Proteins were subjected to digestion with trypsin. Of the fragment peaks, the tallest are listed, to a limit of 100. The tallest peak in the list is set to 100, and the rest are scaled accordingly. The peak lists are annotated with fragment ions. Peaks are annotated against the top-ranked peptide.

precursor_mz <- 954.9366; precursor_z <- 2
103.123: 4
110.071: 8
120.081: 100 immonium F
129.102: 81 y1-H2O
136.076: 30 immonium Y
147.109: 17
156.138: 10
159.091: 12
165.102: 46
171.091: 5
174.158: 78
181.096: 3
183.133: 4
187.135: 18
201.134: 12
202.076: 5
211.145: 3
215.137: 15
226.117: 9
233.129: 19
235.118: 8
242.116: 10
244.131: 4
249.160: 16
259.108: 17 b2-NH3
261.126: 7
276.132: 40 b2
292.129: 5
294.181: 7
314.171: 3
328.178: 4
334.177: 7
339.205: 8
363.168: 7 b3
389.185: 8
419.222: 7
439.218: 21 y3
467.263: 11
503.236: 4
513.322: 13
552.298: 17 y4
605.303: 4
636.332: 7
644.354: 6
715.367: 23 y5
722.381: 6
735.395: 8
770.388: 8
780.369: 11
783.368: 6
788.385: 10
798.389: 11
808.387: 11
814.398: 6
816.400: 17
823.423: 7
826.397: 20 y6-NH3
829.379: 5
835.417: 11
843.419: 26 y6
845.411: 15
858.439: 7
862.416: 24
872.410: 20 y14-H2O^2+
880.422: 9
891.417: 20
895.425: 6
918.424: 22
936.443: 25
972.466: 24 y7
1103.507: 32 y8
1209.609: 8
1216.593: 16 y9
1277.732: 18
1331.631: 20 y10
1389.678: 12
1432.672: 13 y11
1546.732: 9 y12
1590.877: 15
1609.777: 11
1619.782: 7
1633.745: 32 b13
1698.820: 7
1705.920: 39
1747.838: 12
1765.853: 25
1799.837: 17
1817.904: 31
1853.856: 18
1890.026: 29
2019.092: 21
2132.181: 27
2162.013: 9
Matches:
1. FQSNTDLMEQYLYEK | 99%
Mass error: -1.3 ppm; Backbone bonds with an ion: 12 of 14; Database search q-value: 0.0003; Observed mass: 1907.859 Da